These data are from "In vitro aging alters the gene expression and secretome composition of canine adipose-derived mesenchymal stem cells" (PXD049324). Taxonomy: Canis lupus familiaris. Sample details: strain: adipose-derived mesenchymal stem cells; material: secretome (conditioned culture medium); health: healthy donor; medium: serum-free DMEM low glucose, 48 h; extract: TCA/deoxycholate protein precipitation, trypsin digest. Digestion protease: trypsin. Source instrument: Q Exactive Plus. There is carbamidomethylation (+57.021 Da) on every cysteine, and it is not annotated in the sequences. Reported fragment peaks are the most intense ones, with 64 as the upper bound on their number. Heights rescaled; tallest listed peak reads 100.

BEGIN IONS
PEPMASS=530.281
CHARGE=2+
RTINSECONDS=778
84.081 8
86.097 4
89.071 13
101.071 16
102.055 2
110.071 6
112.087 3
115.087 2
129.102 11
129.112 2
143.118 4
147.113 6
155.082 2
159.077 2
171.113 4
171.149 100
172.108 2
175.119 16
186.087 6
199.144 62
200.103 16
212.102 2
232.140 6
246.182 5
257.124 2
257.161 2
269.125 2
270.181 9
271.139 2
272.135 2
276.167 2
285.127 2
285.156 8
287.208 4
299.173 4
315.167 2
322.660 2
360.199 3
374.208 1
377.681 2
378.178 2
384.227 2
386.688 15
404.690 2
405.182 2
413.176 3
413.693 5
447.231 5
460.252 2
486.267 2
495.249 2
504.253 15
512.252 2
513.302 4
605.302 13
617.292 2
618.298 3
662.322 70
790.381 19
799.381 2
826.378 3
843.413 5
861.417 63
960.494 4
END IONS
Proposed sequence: VVAQGTGSQGR - confident
Modifications: none; Calculated monoisotopic mass: 1058.5469 Da; Explained intensity: 79%; Cleavages seen: 10 of 10; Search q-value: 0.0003; Protein match: Beta-glucuronidase (GUSB, O18835); Location: 268-278; Organism: Canis lupus; Observed mass: 1058.547 Da; Order not fixed by the main ion series: none
Peak labels:
Q immonium: 101.071
R-NH3 immonium: 112.087
R immonium: 129.112
VA-CO internal: 143.118
GT internal: 159.077
VA internal: 171.113
a2: 171.149
AQ-CO internal: 172.108
y1: 175.119
QG internal: 186.087
b2: 199.144
AQ internal: 200.103
y2: 232.140
AQG internal: 257.124
b3: 270.181
VAQ internal: 299.173
y7-H2O²⁺: 322.660
y3: 360.199
y8-H2O²⁺: 386.688
y4: 447.231
y5: 504.253
y6: 605.302
y7: 662.322
y8: 790.381
y9-H2O: 843.413
y9: 861.417
y10: 960.494